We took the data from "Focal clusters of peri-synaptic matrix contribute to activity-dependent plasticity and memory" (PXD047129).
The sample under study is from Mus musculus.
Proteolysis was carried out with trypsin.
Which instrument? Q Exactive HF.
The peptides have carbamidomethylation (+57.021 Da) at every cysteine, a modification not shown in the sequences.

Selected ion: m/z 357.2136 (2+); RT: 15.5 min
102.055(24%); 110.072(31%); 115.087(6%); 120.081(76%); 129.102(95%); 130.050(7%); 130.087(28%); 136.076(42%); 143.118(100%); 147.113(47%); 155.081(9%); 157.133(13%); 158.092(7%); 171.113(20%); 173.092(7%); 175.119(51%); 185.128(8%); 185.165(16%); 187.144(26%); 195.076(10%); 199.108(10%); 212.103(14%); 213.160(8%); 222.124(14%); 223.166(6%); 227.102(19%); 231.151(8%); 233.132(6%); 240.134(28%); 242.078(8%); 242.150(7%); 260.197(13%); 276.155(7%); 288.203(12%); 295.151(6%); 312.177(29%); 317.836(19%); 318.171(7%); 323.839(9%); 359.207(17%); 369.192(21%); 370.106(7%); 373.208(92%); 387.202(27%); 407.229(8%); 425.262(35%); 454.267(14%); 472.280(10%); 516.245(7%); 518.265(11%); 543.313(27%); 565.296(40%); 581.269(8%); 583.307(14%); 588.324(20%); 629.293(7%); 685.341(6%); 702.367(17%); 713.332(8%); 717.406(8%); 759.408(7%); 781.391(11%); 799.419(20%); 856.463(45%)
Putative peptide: GIAVPEK
Match probability: 0.98
Calculated mass: 712.4119 Da | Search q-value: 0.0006 | Protein: Serine--tRNA ligase, cytoplasmic (Sars1, P26638) | Residues: 449-455 | Order not fixed by the main ion series: G1-I2
Matched peaks:
* 102.055 = Imm-E
* 129.102 = y1-18
* 130.087 = y1-17
* 143.118 = a2
* 147.113 = y1
* 171.113 = b2
* 242.150 = b3
* 276.155 = y2
* 373.208 = y3
* 454.267 = y4-18
* 472.280 = y4
* 543.313 = y5